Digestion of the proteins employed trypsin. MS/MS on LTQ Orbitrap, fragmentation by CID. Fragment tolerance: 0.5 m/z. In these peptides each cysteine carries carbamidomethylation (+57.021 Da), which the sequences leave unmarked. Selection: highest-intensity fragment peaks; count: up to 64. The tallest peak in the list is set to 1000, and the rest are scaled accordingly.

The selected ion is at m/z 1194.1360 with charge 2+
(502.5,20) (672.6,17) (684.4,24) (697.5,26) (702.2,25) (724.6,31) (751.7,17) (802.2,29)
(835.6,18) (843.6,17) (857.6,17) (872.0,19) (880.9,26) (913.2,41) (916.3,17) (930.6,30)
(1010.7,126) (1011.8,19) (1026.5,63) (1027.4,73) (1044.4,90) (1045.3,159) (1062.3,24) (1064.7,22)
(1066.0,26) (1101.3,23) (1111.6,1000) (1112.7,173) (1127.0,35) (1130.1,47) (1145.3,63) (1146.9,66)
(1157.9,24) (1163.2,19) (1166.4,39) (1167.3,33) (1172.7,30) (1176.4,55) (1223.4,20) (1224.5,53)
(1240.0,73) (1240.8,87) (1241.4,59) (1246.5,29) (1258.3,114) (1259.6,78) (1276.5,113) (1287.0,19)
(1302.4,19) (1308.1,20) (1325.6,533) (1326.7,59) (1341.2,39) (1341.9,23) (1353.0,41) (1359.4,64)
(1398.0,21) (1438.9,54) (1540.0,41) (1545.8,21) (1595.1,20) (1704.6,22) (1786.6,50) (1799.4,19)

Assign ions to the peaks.
y6-NH3: 697.5
b6-NH3: 702.2
y9: 1010.7
y9 iso1: 1011.8
b9-H2O: 1044.4
b9-NH3: 1045.3
b9: 1062.3
y10: 1111.6
y10 iso1: 1112.7
b10-H2O: 1145.3
b11-H2O: 1258.3
b11-NH3: 1259.6
b11: 1276.5
y12: 1325.6
y12 iso1: 1326.7
y13: 1438.9
y14: 1540.0
b14: 1545.8

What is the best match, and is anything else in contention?
ENEQSMETITITPAQLVELLK
Estimated confidence: good
Next best: none found

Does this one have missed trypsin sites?
It has none.

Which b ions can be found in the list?
b9, b11 and b14.

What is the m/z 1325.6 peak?
mz=1325.6; ion=y12; description=the last 12 residues (TITPAQLVELLK), charge 1+